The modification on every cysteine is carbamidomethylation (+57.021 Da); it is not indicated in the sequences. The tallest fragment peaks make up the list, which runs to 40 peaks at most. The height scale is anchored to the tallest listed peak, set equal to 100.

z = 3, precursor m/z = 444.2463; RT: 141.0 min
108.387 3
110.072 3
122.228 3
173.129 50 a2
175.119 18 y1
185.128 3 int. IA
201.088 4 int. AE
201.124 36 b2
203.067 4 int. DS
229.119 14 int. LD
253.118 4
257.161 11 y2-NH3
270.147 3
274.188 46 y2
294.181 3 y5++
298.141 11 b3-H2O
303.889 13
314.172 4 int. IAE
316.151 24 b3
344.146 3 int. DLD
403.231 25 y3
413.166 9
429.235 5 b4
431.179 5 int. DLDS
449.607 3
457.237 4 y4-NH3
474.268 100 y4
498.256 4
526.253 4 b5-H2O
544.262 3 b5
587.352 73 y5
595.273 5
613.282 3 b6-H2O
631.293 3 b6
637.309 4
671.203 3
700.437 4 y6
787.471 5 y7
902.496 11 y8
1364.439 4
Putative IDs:
1) SLDLDSIIAEVR (prob. 99%)
Mods: none | Chemical formula: C57H99N15O21 | Calculated mass: 1329.7140 Da | Error: +2.3 ppm | Explained intensity: 89% | Protein's organism: Homo sapiens | Order not shown by the fragments: S1-L2

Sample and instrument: Taxon: Homo sapiens. Recorded for this sample: material: stimulated saliva; extract: LysC and trypsin digest; method: nano-LC C18 reversed phase, Q Exactive HF, top12 DDA HCD. Digestion: trypsin. Fragmented using HCD.